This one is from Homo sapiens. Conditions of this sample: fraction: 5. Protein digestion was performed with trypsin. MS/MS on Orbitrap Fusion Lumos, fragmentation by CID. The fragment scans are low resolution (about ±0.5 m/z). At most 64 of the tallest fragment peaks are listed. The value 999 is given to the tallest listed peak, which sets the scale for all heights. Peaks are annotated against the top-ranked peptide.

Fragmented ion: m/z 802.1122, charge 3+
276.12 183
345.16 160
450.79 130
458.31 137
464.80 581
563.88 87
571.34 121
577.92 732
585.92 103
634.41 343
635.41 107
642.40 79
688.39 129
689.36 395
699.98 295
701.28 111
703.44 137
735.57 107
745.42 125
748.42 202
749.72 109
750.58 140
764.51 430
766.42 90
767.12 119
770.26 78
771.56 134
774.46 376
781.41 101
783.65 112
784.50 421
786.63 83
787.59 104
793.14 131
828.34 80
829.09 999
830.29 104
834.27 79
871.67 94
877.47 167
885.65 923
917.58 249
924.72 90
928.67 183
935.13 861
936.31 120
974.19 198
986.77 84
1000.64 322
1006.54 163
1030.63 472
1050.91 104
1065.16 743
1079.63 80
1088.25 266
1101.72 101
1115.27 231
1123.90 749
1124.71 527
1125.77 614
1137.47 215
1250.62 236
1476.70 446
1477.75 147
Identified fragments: y2 276.12; b1 345.16; b2 458.31; b4²⁺ 464.80; b3 571.34; b6²⁺ 577.92; b7²⁺ 634.41; b8²⁺ 699.98; y6 748.42; b9²⁺ 764.51; b10²⁺ 829.09; y7 877.47; b11²⁺ 885.65; y13²⁺ 917.58; b4 928.67; b12²⁺ 935.13; y14²⁺ 974.19; b13²⁺ 1000.64; y8 1006.54; y15²⁺ 1030.63; b14²⁺ 1065.16; y9 1137.47; y10 1250.62; y12 1476.70; y12+i 1477.75
Peptide: [+229.1629]-DILK[+229.1629]PEIMEEIVMETR
Chance of being right: 0.99
Lower-ranked matches: none found
Calculated mass: 2403.3159 Da; Share of listed intensity explained: 58%; Protein: Exosome complex component RRP4 (EXOSC2, Q13868); Order not fixed by the main ion series: P5-E6, T15-R16